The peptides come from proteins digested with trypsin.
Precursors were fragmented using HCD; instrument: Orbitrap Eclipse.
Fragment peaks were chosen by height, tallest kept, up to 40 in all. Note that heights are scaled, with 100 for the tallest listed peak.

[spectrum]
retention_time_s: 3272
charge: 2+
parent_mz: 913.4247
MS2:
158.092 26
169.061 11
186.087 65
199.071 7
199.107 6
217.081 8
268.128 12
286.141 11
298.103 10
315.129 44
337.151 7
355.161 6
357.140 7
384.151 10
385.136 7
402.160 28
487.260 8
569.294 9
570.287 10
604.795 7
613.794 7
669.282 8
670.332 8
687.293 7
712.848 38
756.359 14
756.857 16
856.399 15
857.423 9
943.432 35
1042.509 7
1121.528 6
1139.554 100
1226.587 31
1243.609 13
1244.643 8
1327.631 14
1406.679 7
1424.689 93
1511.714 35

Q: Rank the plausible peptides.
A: NAESPTSPVSGETTSSFK
Est. probability: 99%

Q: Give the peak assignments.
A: 569.294 = y(5), 670.332 = y(6), 856.399 = y(8), 943.432 = y(9), 1042.509 = y(10), 1139.554 = y(11), 570.287 = y(11)^2, 1226.587 = y(12), 613.794 = y(12)^2, 1327.631 = y(13), 1424.689 = y(14), 712.848 = y(14)^2, 1511.714 = y(15), 756.359 = y(15)^2, 186.087 = b(2), 315.129 = b(3), 402.160 = b(4), 687.293 = b(7), 1121.528 = y(11)-18, 604.795 = y(12)-18^2, 1406.679 = y(14)-18, 169.061 = b(2)-17, 298.103 = b(3)-17, 384.151 = b(4)-18, 385.136 = b(4)-17, 669.282 = b(7)-18, 158.092 = a(2), 199.071 = internal ES-18, 199.107 = internal PT, 217.081 = internal ES, 268.128 = internal SPT-18, 286.141 = internal SPT, 756.857 = y(15)^2 13C